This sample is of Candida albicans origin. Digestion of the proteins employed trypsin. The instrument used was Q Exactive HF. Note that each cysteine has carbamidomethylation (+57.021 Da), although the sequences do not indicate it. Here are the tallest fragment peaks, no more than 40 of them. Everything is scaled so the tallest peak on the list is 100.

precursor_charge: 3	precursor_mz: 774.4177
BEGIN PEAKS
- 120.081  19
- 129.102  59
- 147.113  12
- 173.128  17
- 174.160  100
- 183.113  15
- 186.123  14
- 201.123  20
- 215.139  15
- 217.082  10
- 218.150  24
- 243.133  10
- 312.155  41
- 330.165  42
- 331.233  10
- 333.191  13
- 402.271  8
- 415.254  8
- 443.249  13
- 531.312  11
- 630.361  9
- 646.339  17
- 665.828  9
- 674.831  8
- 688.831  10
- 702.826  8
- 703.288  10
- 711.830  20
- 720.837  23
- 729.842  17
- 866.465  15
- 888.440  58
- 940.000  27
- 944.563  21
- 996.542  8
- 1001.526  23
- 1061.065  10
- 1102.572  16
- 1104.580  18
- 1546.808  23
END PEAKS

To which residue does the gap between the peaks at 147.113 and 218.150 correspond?
Gap: 71.037 | Match: alanine (A) | Residue mass: 71.037

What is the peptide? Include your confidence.
ISEIFGKPLSFTLNQDEAIAK [high]

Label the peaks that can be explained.
F immonium: 120.081
y(1)-H2O+: 129.102
y(1)+: 147.113
a(2)+: 173.128
b(2)-H2O+: 183.113
int. GK: 186.123
b(2)+: 201.123
int. TL: 215.139
int. SE: 217.082
y(2)+: 218.150
int. EI: 243.133
b(3)-H2O+: 312.155
b(3)+: 330.165
y(3)+: 331.233
int. FGK: 333.191
y(4)+: 402.271
a(4)+: 415.254
b(4)+: 443.249
y(5)+: 531.312
y(6)+: 646.339
y(16)++: 866.465
y(8)+: 888.440
y(17)++: 940.000
y(18)++: 996.542
y(9)+: 1001.526
y(19)++: 1061.065
y(10)+: 1102.572
y(20)++: 1104.580
y(14)+: 1546.808

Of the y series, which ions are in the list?
y1, y2, y3, y4, y5, y6, y8, y9, y10, y14, y16, y17, y18, y19 and y20.

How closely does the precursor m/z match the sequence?
That is an error of -0.1 ppm, since the calculated m/z is 774.4178.